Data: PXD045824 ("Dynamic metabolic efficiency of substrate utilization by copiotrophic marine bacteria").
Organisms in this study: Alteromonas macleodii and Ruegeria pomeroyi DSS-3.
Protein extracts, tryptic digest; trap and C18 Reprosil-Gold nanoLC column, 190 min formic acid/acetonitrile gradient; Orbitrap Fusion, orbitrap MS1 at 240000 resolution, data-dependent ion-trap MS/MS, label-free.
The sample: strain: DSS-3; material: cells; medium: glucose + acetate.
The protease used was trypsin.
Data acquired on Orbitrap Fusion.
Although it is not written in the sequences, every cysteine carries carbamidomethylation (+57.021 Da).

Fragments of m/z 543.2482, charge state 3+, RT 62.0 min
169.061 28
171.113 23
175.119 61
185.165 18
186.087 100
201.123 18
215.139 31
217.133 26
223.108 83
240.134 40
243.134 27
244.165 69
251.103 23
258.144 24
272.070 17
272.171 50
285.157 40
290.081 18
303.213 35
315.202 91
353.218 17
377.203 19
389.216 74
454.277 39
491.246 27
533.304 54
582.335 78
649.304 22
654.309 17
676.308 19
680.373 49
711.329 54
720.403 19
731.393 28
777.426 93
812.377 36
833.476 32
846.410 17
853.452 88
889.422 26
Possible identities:
#1 ANVLECETGYNTEK (prob. 99%)
Formula: C67H106N18O27S | Mass error: +2.0 ppm | Bonds covered: 7 of 13 | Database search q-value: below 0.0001 | Residues whose order the peaks leave open: A1-N2, L4-E7, T12-K14
Assigned peaks: b2 = 186.087; y6 = 711.329; b3 = 285.157; y7 = 812.377; b2-NH3 = 169.061; y4 = 491.246; y2-H2O = 258.144; y3 = 377.203; y5 = 654.309